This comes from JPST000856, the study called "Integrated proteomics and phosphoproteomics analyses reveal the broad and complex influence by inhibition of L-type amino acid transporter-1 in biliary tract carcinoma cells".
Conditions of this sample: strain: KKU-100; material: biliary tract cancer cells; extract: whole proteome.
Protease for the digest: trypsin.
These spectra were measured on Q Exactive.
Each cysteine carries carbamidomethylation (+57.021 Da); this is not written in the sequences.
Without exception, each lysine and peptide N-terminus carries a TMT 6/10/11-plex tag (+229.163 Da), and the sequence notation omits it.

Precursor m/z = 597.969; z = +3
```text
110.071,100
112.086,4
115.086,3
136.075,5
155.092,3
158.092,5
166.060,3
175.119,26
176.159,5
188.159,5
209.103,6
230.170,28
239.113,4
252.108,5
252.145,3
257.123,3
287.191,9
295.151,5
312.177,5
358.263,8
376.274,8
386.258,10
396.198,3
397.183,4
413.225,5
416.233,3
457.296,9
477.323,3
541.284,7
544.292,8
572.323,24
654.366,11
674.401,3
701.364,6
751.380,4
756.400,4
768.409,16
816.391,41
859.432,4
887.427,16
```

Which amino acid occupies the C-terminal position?
R (arginine).

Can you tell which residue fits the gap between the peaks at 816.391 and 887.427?
The two peaks differ by 71.036; this matches alanine (A), residue mass 71.037.

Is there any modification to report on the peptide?
No, none.

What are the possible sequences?
GVADEDAHNIQTHR
Chance of being right: 99%

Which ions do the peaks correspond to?
m/z 110.071: immonium H
m/z 112.086: immonium R-NH3
m/z 158.092: y1-NH3
m/z 175.119: y1
m/z 209.103: int. AH
m/z 230.170: cleaved tag
m/z 239.113: int. TH
m/z 252.108: int. HN
m/z 287.191: b1
m/z 295.151: y2-NH3
m/z 312.177: y2
m/z 358.263: a2
m/z 386.258: b2
m/z 396.198: y3-NH3
m/z 413.225: y3
m/z 457.296: b3
m/z 541.284: y4
m/z 572.323: b4
m/z 654.366: y5
m/z 701.364: b5
m/z 751.380: y6-NH3
m/z 768.409: y6
m/z 816.391: b6
m/z 859.432: a7
m/z 887.427: b7

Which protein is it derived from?
G1/S-specific cyclin-E1 (CCNE1, P24864), residues 351 to 364.

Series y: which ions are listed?
y1, y2, y3, y4, y5 and y6.